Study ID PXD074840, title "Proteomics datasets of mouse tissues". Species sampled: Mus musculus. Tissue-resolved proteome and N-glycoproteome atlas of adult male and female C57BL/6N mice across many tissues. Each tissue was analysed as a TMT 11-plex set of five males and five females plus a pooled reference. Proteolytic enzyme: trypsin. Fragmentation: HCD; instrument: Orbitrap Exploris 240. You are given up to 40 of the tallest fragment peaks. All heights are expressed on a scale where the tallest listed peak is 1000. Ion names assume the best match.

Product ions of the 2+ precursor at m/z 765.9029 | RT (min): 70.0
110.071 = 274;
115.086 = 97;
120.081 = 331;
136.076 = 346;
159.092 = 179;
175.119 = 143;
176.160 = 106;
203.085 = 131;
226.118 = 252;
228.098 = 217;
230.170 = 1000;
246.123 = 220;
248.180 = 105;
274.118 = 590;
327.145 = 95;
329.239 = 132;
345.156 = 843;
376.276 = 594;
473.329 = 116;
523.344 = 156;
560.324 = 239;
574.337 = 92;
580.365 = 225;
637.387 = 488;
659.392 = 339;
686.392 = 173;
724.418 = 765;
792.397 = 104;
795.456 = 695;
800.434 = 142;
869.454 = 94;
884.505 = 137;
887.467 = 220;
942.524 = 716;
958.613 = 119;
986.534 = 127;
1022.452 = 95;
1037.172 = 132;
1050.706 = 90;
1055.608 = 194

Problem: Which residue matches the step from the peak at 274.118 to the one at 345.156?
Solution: Delta = 71.038; match: alanine (A) (residue mass 71.037).

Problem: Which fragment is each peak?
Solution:
- y1 +K(tmt), 376.276
- y2 +F, 523.344
- y3 +G, 580.365
- y4 +G, 637.387
- y5 +S, 724.418
- y6 +A, 795.456
- y7 +F, 942.524
- y8 +L, 1055.608
- b2 +SW, 274.118
- b3 +A, 345.156
- b3-H2O, 327.145
- a2, 246.123
- internal AM, 203.085
- Imm-F, 120.081
- Imm-W, 159.092
- whole tag, 230.170

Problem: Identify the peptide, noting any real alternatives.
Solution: SWAMLFASGGFK(tmt)
Chance of being right: 99%

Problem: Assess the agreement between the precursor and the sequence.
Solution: Theoretical m/z 765.9025; mass error +0.6 ppm.

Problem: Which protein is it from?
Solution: Lambda-crystallin homolog (Cryl1, Q99KP3), residues 20 to 31.

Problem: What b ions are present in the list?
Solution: b2 and b3.